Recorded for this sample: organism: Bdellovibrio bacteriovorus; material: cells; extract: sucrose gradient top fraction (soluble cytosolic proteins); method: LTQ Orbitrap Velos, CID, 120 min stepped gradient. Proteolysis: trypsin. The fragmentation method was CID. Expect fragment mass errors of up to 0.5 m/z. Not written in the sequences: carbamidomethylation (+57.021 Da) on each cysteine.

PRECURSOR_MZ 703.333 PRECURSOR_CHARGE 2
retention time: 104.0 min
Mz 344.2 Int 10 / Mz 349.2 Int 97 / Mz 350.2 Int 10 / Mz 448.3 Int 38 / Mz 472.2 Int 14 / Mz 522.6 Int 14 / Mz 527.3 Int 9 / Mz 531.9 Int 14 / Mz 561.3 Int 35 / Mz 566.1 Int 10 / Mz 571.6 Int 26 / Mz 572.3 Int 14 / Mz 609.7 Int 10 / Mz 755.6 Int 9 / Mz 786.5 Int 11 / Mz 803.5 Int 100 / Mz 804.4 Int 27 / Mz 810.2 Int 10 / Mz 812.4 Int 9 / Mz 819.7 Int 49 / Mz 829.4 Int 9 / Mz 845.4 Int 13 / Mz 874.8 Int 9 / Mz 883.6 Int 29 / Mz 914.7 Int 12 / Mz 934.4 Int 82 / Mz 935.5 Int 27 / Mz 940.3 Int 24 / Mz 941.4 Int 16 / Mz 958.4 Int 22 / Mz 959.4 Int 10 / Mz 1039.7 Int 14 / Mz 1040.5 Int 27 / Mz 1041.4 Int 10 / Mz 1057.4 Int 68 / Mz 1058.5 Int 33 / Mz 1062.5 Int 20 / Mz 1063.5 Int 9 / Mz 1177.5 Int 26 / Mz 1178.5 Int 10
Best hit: DLDQMNQLVSDK
Certainty: 0.99
Intensity explained: 71%; Protein match: Uncharacterized protein (B9G79_14555, A0A1Z3NB43); Residues: 35-46
What each peak is:
344.2  b3
349.2  y3
350.2  y3 isotope
448.3  y4
472.2  b4
531.9  y9++
561.3  y5
803.5  y7
804.4  y7 isotope
845.4  b7
934.4  y8
935.5  y8 isotope
958.4  b8
959.4  b8 isotope
1040.5  b9-NH3
1041.4  b9-NH3 isotope
1057.4  b9
1058.5  b9 isotope
1062.5  y9
1063.5  y9 isotope
1177.5  y10
1178.5  y10 isotope